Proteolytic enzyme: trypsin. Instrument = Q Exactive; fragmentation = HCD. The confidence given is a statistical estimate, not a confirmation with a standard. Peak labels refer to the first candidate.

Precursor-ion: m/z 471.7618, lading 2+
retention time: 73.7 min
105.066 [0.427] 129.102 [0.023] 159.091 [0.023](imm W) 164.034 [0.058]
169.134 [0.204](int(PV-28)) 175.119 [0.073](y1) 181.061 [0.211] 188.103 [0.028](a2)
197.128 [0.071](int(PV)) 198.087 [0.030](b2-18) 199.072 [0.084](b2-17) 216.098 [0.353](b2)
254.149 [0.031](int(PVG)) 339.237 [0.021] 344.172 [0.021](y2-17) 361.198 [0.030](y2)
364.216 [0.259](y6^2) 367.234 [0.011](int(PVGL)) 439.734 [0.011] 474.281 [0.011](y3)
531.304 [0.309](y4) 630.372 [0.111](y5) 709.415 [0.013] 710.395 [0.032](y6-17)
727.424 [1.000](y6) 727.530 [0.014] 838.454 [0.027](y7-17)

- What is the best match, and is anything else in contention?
  SQPVGLWR - very strong, 99%

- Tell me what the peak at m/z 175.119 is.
  Identity of m/z 175.119: y1 - the last residue (R), charge 1+.

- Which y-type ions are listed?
  y1, y2, y3, y4, y5 and y6.